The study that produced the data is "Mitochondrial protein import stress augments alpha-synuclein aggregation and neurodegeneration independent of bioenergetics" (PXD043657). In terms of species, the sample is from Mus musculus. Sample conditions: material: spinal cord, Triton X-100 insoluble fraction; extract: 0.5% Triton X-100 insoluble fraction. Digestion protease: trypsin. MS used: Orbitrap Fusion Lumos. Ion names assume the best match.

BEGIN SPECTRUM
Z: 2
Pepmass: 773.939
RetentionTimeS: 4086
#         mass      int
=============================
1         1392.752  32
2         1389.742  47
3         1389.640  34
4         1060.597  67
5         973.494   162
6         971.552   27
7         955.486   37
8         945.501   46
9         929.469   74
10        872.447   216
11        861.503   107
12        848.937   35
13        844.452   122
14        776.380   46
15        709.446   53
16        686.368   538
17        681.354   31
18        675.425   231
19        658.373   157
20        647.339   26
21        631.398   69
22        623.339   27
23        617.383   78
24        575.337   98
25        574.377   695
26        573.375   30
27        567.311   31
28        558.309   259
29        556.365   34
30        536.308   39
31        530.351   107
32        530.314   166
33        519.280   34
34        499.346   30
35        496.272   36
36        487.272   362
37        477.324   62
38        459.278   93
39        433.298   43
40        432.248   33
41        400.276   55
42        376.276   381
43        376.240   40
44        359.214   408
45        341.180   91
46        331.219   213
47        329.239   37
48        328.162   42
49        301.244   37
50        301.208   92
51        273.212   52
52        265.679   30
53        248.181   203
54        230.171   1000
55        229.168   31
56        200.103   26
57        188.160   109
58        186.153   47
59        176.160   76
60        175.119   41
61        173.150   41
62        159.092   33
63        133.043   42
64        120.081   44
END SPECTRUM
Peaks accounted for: 376.276 = y1; 477.324 = y2; 574.377 = y3; 675.425 = y4; 861.503 = y5; 1060.597 = y7; 359.214 = b1; 487.272 = b2; 558.309 = b3; 686.368 = b4; 872.447 = b5; 973.494 = b6; 556.365 = y3-18; 971.552 = y6-18; 955.486 = b6-18; 331.219 = a1; 459.278 = a2; 530.314 = a3; 658.373 = a4; 844.452 = a5; 945.501 = a6; 200.103 = int. QA; 328.162 = int. QAQ; 159.092 = imm W; 230.171 = tag ion
Match: [+229.1629]-EQAQWTPTK[+229.1629], confident
Mods: a TMT 6/10/11-plex tag on the N-terminus and a TMT 6/10/11-plex tag on K9; Molecular formula: C64[13C]8H113N15[15N]2O20; Calculated mass: 1545.8557 Da; Cleavages seen: 8 of 8; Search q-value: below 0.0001; From protein: Centrosomal protein of 170 kDa (Cep170, Q6A065); Position in protein: 747-755; Measured neutral mass: 1545.863 Da